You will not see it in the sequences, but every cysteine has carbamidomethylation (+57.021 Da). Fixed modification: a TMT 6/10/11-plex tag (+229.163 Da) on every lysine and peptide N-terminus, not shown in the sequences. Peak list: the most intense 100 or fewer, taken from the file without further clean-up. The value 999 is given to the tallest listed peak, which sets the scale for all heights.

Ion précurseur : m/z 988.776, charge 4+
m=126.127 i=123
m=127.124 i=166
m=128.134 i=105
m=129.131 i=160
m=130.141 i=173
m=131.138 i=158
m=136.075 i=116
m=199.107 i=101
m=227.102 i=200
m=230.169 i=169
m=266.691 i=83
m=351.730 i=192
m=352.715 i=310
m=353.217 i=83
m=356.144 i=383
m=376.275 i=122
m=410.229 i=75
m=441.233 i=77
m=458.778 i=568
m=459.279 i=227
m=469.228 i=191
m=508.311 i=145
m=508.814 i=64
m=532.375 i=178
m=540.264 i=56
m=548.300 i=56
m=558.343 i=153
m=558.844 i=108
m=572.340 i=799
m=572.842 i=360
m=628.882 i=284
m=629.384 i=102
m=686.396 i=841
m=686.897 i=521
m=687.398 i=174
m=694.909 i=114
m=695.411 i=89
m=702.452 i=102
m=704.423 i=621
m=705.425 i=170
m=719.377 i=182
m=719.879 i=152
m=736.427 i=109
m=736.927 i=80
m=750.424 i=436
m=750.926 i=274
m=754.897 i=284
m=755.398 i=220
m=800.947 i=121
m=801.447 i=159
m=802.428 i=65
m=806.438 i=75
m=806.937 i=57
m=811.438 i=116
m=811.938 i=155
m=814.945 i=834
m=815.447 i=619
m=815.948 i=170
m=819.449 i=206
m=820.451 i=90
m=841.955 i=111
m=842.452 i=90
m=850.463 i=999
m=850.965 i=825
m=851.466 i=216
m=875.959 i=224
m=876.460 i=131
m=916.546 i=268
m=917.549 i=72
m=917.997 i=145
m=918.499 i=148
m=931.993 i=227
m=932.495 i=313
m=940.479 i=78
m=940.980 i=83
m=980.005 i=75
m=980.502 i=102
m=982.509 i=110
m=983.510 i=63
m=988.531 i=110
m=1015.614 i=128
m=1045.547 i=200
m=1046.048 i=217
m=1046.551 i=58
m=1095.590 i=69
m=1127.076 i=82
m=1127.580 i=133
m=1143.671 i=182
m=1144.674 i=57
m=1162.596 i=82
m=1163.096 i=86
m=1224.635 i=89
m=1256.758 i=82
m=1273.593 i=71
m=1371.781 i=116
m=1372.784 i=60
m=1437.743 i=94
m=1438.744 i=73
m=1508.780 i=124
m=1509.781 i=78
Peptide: KDVDVQIDQEAYLPEEIAGGVEIYN[+0.9840]GDRK (confidence 99%)
Formula: C166[13C]12H282N39[15N]3O58
Matched intensity: 92%
Bond coverage: 22 of 28
Protein's organism: Felis catus
Measured neutral mass: 3951.075 Da
Stretches of unproven order: K1-D2, V3-D4, L13-P14, G19-V21, G26-D27
Fragment matches:
| m/z | ion |
|---|---|
| 126.127 | tag reporter |
| 127.124 | tag reporter |
| 128.134 | tag reporter |
| 129.131 | tag reporter |
| 130.141 | tag reporter |
| 131.138 | tag reporter |
| 136.075 | imm. Y |
| 199.107 | PE-CO internal |
| 227.102 | PE internal |
| 230.169 | intact tag |
| 266.691 | y2^2+ |
| 351.730 | b2^2+ |
| 352.715 | y4^2+ |
| 353.217 | y4^2+ M+1 |
| 356.144 | PEE internal |
| 376.275 | y1 |
| 410.229 | y5^2+ |
| 458.778 | b4^2+ |
| 459.279 | b4^2+ M+1 |
| 469.228 | LPEE internal |
| 508.311 | b5^2+ |
| 508.814 | b5^2+ M+1 |
| 532.375 | y2 |
| 540.264 | PEEIA internal |
| 548.300 | y7^2+ |
| 572.340 | b6^2+ |
| 572.842 | b6^2+ M+1 |
| 628.882 | b7^2+ |
| 629.384 | b7^2+ M+1 |
| 686.396 | b8^2+ |
| 686.897 | b8^2+ M+1 |
| 687.398 | b8^2+ M+2 |
| 702.452 | b2 |
| 704.423 | y4 |
| 705.425 | y4 M+1 |
| 719.377 | y11^2+ |
| 719.879 | y11^2+ M+1 |
| 750.424 | b9^2+ |
| 750.926 | b9^2+ M+1 |
| 754.897 | y12^2+ |
| 755.398 | y12^2+ M+1 |
| 802.428 | y5-NH3 |
| 806.438 | b10-NH3^2+ |
| 806.937 | b10-NH3^2+ M+1 |
| 811.438 | y13^2+ |
| 811.938 | y13^2+ M+1 |
| 814.945 | b10^2+ |
| 815.447 | b10^2+ M+1 |
| 815.948 | b10^2+ M+2 |
| 819.449 | y5 |
| 820.451 | y5 M+1 |
| 841.955 | b11-NH3^2+ |
| 842.452 | b11-NH3^2+ M+1 |
| 850.463 | b11^2+ |
| 850.965 | b11^2+ M+1 |
| 851.466 | b11^2+ M+2 |
| 875.959 | y14^2+ |
| 876.460 | y14^2+ M+1 |
| 916.546 | b4 |
| 917.549 | b4 M+1 |
| 931.993 | b12^2+ |
| 932.495 | b12^2+ M+1 |
| 940.479 | y15^2+ |
| 940.980 | y15^2+ M+1 |
| 980.005 | y16-H2O^2+ |
| 980.502 | y16-H2O^2+ M+1 |
| 982.509 | y6 |
| 983.510 | y6 M+1 |
| 1015.614 | b5 |
| 1045.547 | y17^2+ |
| 1046.048 | y17^2+ M+1 |
| 1046.551 | y17^2+ M+2 |
| 1095.590 | y7 |
| 1127.076 | y18^2+ |
| 1127.580 | y18^2+ M+1 |
| 1143.671 | b6 |
| 1144.674 | b6 M+1 |
| 1162.596 | y19^2+ |
| 1163.096 | y19^2+ M+1 |
| 1224.635 | y8 |
| 1256.758 | b7 |
| 1371.781 | b8 |
| 1372.784 | b8 M+1 |
| 1437.743 | y11 |
| 1438.744 | y11 M+1 |
| 1508.780 | y12 |
| 1509.781 | y12 M+1 |

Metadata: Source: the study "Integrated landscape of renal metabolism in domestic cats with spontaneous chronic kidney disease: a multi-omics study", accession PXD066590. In terms of species, the sample is from Felis catus. Sample details: material: kidney cortex. The sample was digested using trypsin. Data acquired on Orbitrap Fusion Lumos.